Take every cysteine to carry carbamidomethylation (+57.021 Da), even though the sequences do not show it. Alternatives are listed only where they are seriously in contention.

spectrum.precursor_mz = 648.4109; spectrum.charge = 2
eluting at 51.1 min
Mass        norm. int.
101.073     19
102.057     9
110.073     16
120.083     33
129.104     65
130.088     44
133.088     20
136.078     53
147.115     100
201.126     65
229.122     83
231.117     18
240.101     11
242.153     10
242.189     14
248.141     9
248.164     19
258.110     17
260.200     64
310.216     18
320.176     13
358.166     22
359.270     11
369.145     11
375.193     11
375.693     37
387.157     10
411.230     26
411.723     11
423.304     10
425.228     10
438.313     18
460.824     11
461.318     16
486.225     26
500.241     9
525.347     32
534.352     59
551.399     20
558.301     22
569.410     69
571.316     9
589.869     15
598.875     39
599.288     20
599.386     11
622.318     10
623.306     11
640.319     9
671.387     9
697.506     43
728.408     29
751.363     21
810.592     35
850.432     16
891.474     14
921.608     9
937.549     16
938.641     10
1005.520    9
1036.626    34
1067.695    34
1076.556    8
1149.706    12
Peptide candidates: {"VEEQLKPLVIK": "99%"}
Protein: phosphoenolpyruvate--glycerone phosphotransferase (dhaM, A0A1D2K391)
Protein positions: 113-123
Precursor neutral mass: 1294.807 Da
Peptide ends: one end was not made by the enzyme
Assigned peaks: [(147.115, "y1"), (260.200, "y2"), (359.270, "y3"), (569.410, "y5"), (697.506, "y6"), (810.592, "y7"), (1067.695, "y9"), (534.352, "y9(2+)"), (598.875, "y10(2+)"), (229.122, "b2"), (358.166, "b3"), (486.225, "b4"), (937.549, "b8"), (1036.626, "b9"), (1149.706, "b10"), (129.104, "y1-H2O"), (130.088, "y1-NH3"), (242.189, "y2-H2O"), (461.318, "y8-NH3(2+)"), (525.347, "y9-H2O(2+)"), (589.869, "y10-H2O(2+)"), (201.126, "a2"), (240.101, "int. EQ-H2O"), (242.153, "int. QL"), (258.110, "int. EQ"), (310.216, "int. PLV"), (369.145, "int. EEQ-H2O"), (387.157, "int. EEQ"), (423.304, "int. PLVI"), (438.313, "int. KPLV"), (500.241, "int. EEQL"), (101.073, "imm. Q"), (102.057, "imm. E")]

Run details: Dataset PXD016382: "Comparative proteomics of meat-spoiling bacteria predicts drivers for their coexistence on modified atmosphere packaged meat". Sample conditions: material: bacterial cells; medium: meat simulation medium; time: exponential growth phase. Digest: trypsin. Tandem mass spectra were obtained on Q Exactive HF-X by means of HCD fragmentation.